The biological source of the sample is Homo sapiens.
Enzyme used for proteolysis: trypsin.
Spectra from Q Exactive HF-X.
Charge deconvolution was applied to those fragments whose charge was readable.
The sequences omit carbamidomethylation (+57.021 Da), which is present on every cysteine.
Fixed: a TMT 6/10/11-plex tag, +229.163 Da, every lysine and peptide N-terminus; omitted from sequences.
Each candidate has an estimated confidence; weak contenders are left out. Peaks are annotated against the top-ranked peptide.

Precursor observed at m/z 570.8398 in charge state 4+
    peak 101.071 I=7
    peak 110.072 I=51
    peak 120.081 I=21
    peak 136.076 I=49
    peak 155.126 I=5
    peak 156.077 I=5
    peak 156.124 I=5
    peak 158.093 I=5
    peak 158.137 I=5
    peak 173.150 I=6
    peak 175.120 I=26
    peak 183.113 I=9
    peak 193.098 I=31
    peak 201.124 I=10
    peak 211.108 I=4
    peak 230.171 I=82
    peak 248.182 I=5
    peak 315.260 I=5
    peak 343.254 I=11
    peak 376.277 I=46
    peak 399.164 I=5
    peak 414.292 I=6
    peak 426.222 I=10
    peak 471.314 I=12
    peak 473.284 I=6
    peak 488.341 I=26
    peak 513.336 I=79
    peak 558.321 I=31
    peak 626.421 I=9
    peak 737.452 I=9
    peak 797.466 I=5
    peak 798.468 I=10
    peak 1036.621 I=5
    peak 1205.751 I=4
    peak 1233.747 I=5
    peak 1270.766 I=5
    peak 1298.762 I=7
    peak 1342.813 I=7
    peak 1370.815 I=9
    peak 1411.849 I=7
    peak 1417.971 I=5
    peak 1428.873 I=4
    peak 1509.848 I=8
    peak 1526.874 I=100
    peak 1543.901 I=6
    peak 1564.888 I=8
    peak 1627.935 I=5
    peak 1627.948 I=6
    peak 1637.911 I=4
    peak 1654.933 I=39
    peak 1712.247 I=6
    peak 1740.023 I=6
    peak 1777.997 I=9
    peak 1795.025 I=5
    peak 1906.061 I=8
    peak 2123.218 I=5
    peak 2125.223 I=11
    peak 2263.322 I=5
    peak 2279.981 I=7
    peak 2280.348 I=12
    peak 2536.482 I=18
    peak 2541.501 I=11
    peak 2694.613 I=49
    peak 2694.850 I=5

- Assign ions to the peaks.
  376.28,y1 +K
513.34,y2 +H
626.42,y3 +I
558.32,b3 +RGD
1298.76,b8
1411.85,b9 +I
1526.87,b10 +D
1654.93,b11 +Q
737.45,y4-NH3
1509.85,b10-NH3
1637.91,b11-NH3
1270.77,a8
2280.35,prec
101.07,immonium Q
110.07,immonium H
230.17,tag ion

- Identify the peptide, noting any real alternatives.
  RGDQGPKTIDQIHK
Confidence: 99%

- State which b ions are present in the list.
  b3, b8, b9, b10 and b11.

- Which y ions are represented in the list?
  y1, y2 and y3.